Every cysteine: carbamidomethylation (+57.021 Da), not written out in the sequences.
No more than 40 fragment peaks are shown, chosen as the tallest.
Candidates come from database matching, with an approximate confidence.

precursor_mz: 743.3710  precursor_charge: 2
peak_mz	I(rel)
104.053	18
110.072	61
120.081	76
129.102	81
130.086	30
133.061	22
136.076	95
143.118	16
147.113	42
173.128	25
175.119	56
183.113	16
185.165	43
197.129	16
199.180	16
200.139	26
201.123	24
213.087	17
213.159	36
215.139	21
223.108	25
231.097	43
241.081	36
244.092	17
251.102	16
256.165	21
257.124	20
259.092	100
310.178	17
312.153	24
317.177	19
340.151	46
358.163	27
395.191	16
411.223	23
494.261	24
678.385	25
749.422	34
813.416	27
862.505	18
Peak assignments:
147.11 y1
310.18 y2
411.22 y3
813.42 y7
259.09 b2
358.16 b3
129.10 y1-H2O
130.09 y1-NH3
494.26 y4-CH4SO
678.39 y6-CH4SO
749.42 y7-CH4SO
862.51 y8-CH4SO
241.08 b2-H2O
340.15 b3-H2O
231.10 a2
256.17 int ALA
104.05 imm. M
136.08 imm. Y
Possible peptides: {"EEVMALAALM[+15.9949]TYK": "fairly confident"}
PTMs: oxidation on M10
Elemental formula: C65H108N14O21S2
Calculated monoisotopic mass: 1484.7255 Da
Matched intensity: 54%
Bonds covered: 6 of 12
Protein: Glutamate dehydrogenase (G4LYZ1)
Location: 134-146
Organism: Schistosoma mansoni
Measured neutral mass: 1484.727 Da
Residues whose order the peaks leave open: M4-L6, A7-M10

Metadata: Derived from Schistosoma mansoni. Conditions of this sample: material: male head; time: adult, 45 days after mouse infection; sex: male. Cleavage enzyme: trypsin.